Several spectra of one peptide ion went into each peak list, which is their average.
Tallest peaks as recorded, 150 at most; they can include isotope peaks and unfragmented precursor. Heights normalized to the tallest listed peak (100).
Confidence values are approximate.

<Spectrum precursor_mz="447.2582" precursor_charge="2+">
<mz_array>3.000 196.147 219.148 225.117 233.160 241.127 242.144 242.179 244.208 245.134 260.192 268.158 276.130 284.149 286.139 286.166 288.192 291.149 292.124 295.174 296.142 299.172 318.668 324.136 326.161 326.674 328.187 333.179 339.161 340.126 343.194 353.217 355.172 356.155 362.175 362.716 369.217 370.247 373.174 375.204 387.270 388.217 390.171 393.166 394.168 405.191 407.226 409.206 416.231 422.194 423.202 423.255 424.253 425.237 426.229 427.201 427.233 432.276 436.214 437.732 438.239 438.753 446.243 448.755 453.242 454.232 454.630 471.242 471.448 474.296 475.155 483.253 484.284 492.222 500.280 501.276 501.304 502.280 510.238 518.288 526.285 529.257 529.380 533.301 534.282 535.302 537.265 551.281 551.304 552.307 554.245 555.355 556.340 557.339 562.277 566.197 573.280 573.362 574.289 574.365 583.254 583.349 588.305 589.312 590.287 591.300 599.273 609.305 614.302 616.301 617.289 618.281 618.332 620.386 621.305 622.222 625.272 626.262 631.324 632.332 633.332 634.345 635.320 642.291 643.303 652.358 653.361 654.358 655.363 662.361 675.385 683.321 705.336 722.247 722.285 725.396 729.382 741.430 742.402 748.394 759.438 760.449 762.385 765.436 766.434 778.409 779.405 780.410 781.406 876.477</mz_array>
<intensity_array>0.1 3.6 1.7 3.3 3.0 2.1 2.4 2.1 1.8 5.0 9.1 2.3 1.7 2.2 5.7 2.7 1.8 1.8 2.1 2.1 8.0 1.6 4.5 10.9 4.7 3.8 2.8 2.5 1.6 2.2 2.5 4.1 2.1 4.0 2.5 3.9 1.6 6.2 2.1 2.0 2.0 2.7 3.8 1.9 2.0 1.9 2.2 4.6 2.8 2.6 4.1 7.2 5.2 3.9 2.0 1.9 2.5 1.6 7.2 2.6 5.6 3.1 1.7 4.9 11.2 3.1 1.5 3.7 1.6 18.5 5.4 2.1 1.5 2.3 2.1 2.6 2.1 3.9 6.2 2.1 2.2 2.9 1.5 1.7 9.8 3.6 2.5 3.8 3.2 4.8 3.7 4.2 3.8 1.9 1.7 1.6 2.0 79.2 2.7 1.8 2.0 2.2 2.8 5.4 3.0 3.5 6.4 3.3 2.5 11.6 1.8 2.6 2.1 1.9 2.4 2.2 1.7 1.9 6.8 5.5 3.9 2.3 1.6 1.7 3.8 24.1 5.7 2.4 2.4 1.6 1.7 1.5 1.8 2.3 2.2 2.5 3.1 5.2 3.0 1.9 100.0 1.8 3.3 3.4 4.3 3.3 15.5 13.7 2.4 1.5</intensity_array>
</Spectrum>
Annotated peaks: y2 +LK 260.192 | y3 +Y 423.255 | y4 +Q 551.304 | y5 +T 652.358 | y5++ 326.674 | y6 +L 765.436 | b2 +QL 242.144 | b3 +T 343.194 | b4 +Q 471.242 | y2-H2O 242.179 | y4-H2O 533.301 | y4-NH3 534.282 | y5-H2O 634.345 | y5-NH3 635.320 | y6-NH3 748.394 | b2-NH3 225.117 | b3-NH3 326.161 | b4-H2O 453.242 | b4-NH3 454.232 | b5-H2O 616.301 | b5-NH3 617.289 | b6-H2O 729.382 | p-H2O++ 438.239 | p-NH3++ 438.753 | y5 M+1 653.361 | y5 M+2 654.358
First choice: QLTQYLK
Reliability: near certain, 99%
Chemical formula: C41H68N10O12 | Monoisotopic mass: 892.5018 Da

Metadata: Source organism: Zea mays. Fragmentation = CID.